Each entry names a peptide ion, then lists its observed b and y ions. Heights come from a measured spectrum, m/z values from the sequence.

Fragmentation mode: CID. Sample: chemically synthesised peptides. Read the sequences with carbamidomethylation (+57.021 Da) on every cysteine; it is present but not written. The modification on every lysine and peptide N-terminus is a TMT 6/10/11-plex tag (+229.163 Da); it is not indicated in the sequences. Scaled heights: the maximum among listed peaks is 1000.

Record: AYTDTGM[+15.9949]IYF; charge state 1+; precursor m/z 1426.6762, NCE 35
* 464.271	70 = b2
* 565.318	90 = b3
* 680.345	840 = b4
* 781.393	210 = b5
* 838.414	260 = b6
* 985.450	580 = b7
* 1098.534	850 = b8
* 1126.476	40 = y9
* 1261.597	1000 = b9

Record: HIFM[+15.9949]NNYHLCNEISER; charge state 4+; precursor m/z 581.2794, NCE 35
* 175.119	30 = y1
* 240.660	10 = b2++
* 304.162	10 = y2
* 314.194	70 = b3++
* 367.229	180 = b1
* 374.185	10 = y6++
* 387.712	80 = b4++
* 391.194	180 = y3
* 434.880	100 = b8+++
* 444.734	30 = b5++
* 454.201	30 = y7++
* 472.575	40 = b9+++
* 478.886	30 = y11+++
* 480.313	260 = b2
* 501.755	120 = b6++
* 504.278	190 = y4
* 510.743	70 = y8++
* 516.900	50 = y12+++
* 525.918	80 = b10+++
* 563.932	100 = b11+++
* 565.912	1000 = y13+++
* 606.947	150 = b12+++
* 614.935	140 = y14+++
* 627.382	80 = b3
* 633.320	50 = y5
* 644.641	30 = b13+++
* 651.816	180 = b8++
* 652.629	80 = y15+++
* 660.804	90 = y10++
* 673.652	30 = b14+++
* 708.358	50 = b9++
* 716.666	50 = b15+++
* 717.825	40 = y11++
* 747.363	120 = y6
* 774.847	250 = y12++
* 788.374	50 = b10++
* 845.395	70 = b11++
* 848.364	280 = y13++
* 907.394	80 = y7
* 909.916	100 = b12++
* 921.898	50 = y14++
* 1002.503	10 = b6
* 1020.478	50 = y8
* 1165.566	20 = b7

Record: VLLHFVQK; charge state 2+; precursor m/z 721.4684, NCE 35
* 329.239	490 = b1
* 346.736	40 = b4++
* 375.739	20 = y4++
* 376.276	420 = y1
* 442.323	530 = b2
* 444.269	60 = y5++
* 469.805	20 = b6++
* 500.811	40 = y6++
* 504.334	310 = y2
* 533.834	290 = b7++
* 555.407	620 = b3
* 557.353	110 = y7++
* 603.403	430 = y3
* 692.466	1000 = b4
* 750.471	500 = y4
* 839.534	260 = b5
* 887.530	700 = y5
* 938.602	210 = b6
* 1000.614	390 = y6
* 1066.661	210 = b7
* 1113.698	540 = y7

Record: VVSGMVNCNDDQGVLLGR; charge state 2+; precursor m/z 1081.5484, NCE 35
* 329.239	125 = b1
* 428.307	156 = b2
* 458.309	94 = y4
* 515.339	156 = b3
* 572.361	188 = b4
* 614.398	62 = y6
* 703.401	281 = b5
* 742.457	1000 = y7
* 795.872	31 = y14++
* 802.469	344 = b6
* 857.484	594 = y8
* 916.512	188 = b7
* 917.433	125 = y17++
* 972.511	31 = y9
* 1190.586	31 = b9
* 1246.584	125 = y11
* 1305.613	469 = b10
* 1360.627	312 = y12
* 1420.640	562 = b11
* 1459.696	125 = y13
* 1548.698	31 = b12
* 1590.736	31 = y14
* 1647.758	94 = y15
* 1704.788	125 = b14
* 1734.790	188 = y16
* 1817.872	94 = b15
* 1833.858	156 = y17
* 1930.956	31 = b16

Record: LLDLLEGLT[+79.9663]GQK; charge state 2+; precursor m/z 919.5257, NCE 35
* 343.254	220 = b1
* 376.276	610 = y1
* 456.338	240 = b2
* 504.334	50 = y2
* 521.263	20 = y7++
* 561.356	1000 = y3
* 571.365	880 = b3
* 577.805	100 = y8++
* 634.347	140 = y9++
* 684.449	330 = b4
* 742.370	160 = y4
* 748.402	280 = y11++
* 797.533	700 = b5
* 855.454	900 = y5
* 912.475	60 = y6
* 926.576	340 = b6
* 983.597	150 = b7
* 1041.518	110 = y7
* 1096.682	230 = b8
* 1154.602	110 = y8
* 1267.686	290 = y9
* 1334.717	40 = b10
* 1382.713	90 = y10
* 1462.776	90 = b11
* 1495.797	80 = y11